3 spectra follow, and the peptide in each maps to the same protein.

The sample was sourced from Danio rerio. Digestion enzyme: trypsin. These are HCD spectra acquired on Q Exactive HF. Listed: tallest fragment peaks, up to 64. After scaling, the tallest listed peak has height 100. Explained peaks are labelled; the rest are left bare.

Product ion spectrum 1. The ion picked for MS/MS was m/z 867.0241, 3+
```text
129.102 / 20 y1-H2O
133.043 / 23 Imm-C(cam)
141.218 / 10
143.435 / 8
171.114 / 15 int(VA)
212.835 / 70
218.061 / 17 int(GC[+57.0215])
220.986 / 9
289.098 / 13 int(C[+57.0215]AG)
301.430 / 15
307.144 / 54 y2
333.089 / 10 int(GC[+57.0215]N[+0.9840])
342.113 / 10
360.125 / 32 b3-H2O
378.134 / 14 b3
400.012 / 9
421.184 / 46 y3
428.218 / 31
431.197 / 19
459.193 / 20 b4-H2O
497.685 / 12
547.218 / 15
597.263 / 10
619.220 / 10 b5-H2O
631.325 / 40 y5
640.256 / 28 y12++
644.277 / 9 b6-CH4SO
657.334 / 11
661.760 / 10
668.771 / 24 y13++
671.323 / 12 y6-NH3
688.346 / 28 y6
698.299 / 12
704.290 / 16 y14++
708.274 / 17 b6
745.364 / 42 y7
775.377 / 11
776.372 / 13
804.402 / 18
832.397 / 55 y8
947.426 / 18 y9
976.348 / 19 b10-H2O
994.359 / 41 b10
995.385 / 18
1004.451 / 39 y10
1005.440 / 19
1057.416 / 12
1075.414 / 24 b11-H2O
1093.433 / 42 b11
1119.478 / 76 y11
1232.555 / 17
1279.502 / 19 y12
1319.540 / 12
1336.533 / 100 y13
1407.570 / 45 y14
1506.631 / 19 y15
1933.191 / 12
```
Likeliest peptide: ETM[+15.9949]VC[+57.0215]AGGDGVVAGC[+57.0215]N[+0.9840]GDSGGPLNC[+57.0215]K, probability 99%

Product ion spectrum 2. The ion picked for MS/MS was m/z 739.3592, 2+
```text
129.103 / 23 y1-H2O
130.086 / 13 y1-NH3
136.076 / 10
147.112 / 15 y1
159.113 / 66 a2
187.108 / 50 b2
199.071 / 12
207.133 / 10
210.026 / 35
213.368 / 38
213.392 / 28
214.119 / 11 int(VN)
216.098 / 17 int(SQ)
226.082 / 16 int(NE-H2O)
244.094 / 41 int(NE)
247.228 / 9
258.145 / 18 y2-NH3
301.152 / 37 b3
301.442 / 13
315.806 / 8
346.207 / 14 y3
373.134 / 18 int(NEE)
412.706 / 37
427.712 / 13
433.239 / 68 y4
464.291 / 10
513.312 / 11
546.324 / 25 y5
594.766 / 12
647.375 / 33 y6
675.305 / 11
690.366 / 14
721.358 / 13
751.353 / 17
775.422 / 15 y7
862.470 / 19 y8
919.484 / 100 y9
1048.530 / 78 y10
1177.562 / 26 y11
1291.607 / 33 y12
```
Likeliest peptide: SVNEEGSQTISAQK, probability 99%

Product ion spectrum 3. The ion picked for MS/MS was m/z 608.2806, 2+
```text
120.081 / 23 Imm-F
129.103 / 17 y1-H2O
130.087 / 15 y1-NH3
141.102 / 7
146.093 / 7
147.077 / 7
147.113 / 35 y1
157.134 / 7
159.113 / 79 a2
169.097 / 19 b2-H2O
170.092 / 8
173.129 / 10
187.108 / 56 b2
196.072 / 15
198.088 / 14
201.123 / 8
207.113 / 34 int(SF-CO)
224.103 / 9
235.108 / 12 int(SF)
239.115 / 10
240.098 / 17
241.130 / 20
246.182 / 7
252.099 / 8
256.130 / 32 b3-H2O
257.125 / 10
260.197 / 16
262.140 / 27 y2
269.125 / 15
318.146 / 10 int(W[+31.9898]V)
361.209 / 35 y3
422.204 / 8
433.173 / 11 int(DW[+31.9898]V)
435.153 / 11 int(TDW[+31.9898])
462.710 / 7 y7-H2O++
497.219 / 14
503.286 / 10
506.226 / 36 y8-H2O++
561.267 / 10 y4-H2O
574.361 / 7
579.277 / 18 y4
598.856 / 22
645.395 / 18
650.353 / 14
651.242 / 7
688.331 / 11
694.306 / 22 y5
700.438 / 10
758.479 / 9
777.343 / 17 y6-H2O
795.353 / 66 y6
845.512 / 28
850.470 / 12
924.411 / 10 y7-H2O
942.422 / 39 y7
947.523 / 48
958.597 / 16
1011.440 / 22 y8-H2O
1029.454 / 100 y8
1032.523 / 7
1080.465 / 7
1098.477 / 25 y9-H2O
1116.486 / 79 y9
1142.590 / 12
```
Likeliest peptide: VSSFTDW[+31.9898]VDK, probability 90%

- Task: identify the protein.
  Elastase 3 like isoform X1 (ela3l, A0A8M9QDY3).

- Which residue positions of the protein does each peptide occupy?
  SVNEEGSQTISAQK (91-104), ETMVCAGGDGVVAGCNGDSGGPLNCK (198-223), VSSFTDWVDK (255-264).

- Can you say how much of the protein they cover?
  Coverage: 50 of 270 residues, 19%.